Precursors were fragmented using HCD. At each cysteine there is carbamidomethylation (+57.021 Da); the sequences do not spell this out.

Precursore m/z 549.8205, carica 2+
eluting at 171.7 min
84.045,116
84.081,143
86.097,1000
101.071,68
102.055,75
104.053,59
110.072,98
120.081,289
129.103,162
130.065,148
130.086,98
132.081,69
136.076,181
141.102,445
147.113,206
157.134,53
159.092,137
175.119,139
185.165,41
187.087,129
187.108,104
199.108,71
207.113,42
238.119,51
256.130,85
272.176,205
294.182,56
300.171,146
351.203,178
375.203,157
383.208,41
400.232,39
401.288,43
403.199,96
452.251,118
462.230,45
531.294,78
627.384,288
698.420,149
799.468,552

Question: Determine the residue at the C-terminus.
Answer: Arginine, symbol R.

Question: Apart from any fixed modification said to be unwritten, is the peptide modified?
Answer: Nope.

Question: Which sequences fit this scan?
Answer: LWTAPELLR, 99%

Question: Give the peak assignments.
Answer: 84.045: imm(E-H2O); 86.097: imm(L/I); 102.055: imm(E); 159.092: imm(W); 175.119: y1; 272.176: a2; 300.171: b2; 383.208: b3-H2O; 401.288: y3; 627.384: y5; 698.420: y6; 799.468: y7

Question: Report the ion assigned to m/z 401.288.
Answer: The ion at m/z 401.288 is y3, corresponding to the last 3 residues (LLR), charge 1+.

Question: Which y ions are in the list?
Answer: y1, y3, y5, y6 and y7.

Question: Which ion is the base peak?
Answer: The peak at m/z 86.097 is assigned to imm(L/I), which represents the immonium ion of leucine or isoleucine.